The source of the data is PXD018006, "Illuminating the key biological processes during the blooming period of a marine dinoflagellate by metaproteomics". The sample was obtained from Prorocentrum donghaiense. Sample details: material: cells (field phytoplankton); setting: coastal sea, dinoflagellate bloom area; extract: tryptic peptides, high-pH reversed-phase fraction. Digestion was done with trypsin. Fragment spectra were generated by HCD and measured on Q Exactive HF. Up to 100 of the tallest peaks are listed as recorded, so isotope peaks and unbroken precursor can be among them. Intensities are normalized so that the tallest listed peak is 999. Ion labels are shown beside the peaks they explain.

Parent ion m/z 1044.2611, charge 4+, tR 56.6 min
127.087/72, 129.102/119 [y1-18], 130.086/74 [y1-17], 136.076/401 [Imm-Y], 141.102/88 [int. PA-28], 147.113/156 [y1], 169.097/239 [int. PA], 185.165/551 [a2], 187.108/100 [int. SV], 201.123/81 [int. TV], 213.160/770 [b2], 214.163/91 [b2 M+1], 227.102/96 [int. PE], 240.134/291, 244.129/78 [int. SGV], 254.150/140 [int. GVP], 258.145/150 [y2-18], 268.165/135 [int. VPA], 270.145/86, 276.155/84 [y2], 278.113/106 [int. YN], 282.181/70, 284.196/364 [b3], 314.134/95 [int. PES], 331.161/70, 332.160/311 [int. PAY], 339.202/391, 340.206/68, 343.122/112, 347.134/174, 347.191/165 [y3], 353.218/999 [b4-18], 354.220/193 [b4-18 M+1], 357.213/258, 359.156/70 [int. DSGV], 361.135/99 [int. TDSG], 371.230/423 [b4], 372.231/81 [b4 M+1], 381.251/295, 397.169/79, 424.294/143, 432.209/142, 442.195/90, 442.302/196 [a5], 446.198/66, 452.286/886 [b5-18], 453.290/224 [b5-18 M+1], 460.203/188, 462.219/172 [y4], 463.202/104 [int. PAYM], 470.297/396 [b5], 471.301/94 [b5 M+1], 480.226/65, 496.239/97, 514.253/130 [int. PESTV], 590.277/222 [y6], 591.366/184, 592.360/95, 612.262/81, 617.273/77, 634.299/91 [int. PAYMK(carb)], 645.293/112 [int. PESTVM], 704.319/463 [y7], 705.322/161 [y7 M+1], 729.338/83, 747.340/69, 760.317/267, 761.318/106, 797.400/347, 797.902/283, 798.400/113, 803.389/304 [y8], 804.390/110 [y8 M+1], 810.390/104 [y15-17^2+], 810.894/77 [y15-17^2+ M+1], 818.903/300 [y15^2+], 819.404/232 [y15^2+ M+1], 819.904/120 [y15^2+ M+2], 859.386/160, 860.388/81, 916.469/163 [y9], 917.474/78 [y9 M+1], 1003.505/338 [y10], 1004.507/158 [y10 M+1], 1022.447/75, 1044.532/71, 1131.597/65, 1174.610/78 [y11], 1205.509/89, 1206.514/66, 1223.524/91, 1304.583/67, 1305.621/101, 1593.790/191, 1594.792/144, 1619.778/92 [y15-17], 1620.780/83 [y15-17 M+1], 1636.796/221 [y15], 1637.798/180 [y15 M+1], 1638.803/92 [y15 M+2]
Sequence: VIASVPESTVMDVYNSVSSITDSGVPAYMK(carb)SLVNGADAEK
Estimated confidence: 0.40
Observed mass: 4173.015 Da